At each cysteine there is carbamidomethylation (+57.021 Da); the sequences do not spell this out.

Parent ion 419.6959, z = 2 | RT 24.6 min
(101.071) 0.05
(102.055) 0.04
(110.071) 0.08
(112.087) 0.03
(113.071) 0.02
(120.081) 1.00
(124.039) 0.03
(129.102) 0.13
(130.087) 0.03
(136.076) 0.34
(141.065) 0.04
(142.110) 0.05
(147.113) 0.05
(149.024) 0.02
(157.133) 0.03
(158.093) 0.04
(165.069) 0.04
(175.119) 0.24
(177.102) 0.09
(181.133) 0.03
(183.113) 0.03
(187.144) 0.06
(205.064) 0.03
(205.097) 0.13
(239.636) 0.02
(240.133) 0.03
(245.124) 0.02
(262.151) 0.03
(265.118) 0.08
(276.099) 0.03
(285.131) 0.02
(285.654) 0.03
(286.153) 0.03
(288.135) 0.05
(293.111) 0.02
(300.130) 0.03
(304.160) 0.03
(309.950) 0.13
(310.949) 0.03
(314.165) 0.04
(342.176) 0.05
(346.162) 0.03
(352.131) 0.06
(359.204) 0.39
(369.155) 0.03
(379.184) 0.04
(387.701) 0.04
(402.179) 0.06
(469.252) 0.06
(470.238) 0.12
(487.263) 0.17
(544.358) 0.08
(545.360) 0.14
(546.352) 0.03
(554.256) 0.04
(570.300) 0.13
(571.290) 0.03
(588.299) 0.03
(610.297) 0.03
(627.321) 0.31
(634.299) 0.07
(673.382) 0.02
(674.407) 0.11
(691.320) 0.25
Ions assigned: 175.119 is y1 +R; 262.151 is y2 +S; 359.204 is y3 +P; 487.263 is y4 +Q; 634.299 is y5 +M(ox); 691.320 is y6 +G; 346.162 is y6^2+; 205.097 is b2 +FG; 352.131 is b3 +M(ox); 158.093 is y1-NH3; 245.124 is y2-NH3; 342.176 is y3-NH3; 469.252 is y4-H2O; 470.238 is y4-NH3; 570.300 is y5-CH4SO; 627.321 is y6-CH4SO; 314.165 is y6-CH4SO^2+; 288.135 is b3-CH4SO; 177.102 is a2; 387.701 is precursor-CH4SO^2+; 205.064 is GM(ox) internal; 276.099 is M(ox)Q internal; 101.071 is imm Q; 112.087 is imm R-NH3; 120.081 is imm F
Rank 1: FGM(ox)QPSR (prob. 0.99)
PTMs: oxidation on M3
Error: -3.7 ppm
Explained intensity: 62%
Cleavages seen: 6 of 6
From protein: vesicle-fusing ATPase (ter94, Q2V0H5)
Location: 504-510

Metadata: Organism of origin: Bombyx mori. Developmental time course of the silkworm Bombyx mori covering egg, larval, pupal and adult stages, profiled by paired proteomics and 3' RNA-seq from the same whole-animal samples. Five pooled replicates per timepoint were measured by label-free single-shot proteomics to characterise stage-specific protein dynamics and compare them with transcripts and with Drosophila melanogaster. Experimental condition: material: whole animal; time: egg, freshly laid (white); stage: egg. Proteins were proteolysed with trypsin. Note that the data were acquired on Orbitrap Exploris 480 with HCD fragmentation.